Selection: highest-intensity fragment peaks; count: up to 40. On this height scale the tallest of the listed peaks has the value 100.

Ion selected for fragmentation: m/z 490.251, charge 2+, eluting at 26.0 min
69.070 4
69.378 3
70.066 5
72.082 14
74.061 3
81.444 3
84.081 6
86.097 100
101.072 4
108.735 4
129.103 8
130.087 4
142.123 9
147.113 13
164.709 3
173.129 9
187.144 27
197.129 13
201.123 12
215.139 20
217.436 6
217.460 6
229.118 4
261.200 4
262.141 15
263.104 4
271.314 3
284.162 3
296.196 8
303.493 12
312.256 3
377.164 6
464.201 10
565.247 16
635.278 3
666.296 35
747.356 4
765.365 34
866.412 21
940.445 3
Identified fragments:
y1 +K: 147.113
y2 +D: 262.141
y3 +D: 377.164
y4 +S: 464.201
y5 +T: 565.247
y6 +T: 666.296
y7 +V: 765.365
y8 +T: 866.412
b2 +IT: 215.139
y1-H2O: 129.103
y1-NH3: 130.087
y7-H2O: 747.356
b2-H2O: 197.129
b3-H2O: 296.196
a2: 187.144
internal-TV-CO: 173.129
internal-TV: 201.123
immonium V: 72.082
immonium T: 74.061
immonium K-NH3: 84.081
immonium L/I: 86.097
Putative peptide: ITVTTSDDK
Estimated probability: 99%
Modifications: none
Chemical formula: C40H70N10O18
Share of listed intensity explained: 82%
Bond coverage: 8 of 8
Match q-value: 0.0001
Protein: AT13091p (rngo, Q9VXF9)
Position in protein: 3-11
Observed mass: 978.487 Da

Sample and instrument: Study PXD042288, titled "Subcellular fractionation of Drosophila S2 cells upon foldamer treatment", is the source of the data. Species: Drosophila melanogaster. The study examines how synthetic foldamers that mimic double-stranded DNA affect the chromatin-bound proteome, with a focus on interference with the origin recognition complex. Drosophila cells were grown with 10 µM foldamer or without foldamer for 48 h, then separated into subcellular fractions for proteomic comparison. Experimental condition: material: cultured cells; medium: Schneider's Drosophila medium; time: 48 h. The enzyme used for digestion was trypsin. Spectra were recorded on Q Exactive HF using HCD fragmentation.